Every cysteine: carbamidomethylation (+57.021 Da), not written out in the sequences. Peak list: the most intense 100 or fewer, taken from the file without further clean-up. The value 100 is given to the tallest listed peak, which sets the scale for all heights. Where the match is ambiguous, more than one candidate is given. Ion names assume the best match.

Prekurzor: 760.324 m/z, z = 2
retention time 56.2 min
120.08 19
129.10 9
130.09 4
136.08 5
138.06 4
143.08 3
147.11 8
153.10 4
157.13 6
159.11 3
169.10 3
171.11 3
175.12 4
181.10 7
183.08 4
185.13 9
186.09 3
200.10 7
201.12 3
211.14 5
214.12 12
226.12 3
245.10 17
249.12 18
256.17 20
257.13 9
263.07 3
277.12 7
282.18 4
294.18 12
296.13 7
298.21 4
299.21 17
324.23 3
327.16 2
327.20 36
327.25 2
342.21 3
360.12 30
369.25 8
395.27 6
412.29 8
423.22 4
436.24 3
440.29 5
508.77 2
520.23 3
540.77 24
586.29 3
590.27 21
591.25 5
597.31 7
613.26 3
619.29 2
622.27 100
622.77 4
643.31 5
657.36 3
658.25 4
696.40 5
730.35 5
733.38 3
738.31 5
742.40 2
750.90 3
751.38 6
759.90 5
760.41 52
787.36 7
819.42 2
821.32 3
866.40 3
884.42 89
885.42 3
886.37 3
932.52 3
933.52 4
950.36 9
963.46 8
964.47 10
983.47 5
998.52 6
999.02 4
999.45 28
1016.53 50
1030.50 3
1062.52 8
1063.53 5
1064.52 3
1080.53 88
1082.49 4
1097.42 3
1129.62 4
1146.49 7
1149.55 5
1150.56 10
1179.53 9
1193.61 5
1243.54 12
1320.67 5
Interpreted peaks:
| m/z | ion |
|---|---|
| 147.11 | y1 +K |
| 294.18 | y2 +F |
| 423.22 | y3 +E |
| 586.29 | y4 +Y |
| 643.31 | y5 +G |
| 730.35 | y6 +S |
| 787.36 | y7 +G |
| 884.42 | y8 +P |
| 999.45 | y9 +D |
| 1146.49 | y10 +M(+15.99) |
| 1243.54 | y11 +P |
| 622.27 | y11++ |
| 277.12 | b2 +FE |
| 129.10 | y1-H2O |
| 130.09 | y1-NH3 |
| 866.40 | y8-H2O |
| 1082.49 | y10-CH4SO |
| 1179.53 | y11-CH4SO |
| 590.27 | y11-CH4SO++ |
| 613.26 | y11-H2O++ |
| 249.12 | a2 |
| 360.12 | int(PM(+15.99)D) |
| 591.25 | int(PGSGYE) |
| 120.08 | imm(F) |
| 136.08 | imm(Y) |
| 622.77 | y11++ iso1 |
| 885.42 | y8 iso1 |
Match: FEPM(+15.99)DPGSGYEFK
P(correct): 99%
Mods: oxidation on M4; Chemical formula: C69H94N14O23S; Theoretical neutral mass: 1518.6337 Da; Backbone bonds with an ion: 11 of 12; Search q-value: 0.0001; From protein: Elongation factor G, chloroplastic (KIW84_042149, A0A9D4XAI7); Residues the ladder does not order: F1-E2

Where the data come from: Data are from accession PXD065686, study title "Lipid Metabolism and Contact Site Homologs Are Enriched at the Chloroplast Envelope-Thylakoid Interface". Sampled organism(s): Lathyrus oleraceus. Sample details: material: chloroplast membrane fraction; extract: sucrose gradient membrane fraction, in-gel tryptic digest. The peptides result from digestion with trypsin. For these measurements the instrument was Orbitrap Eclipse.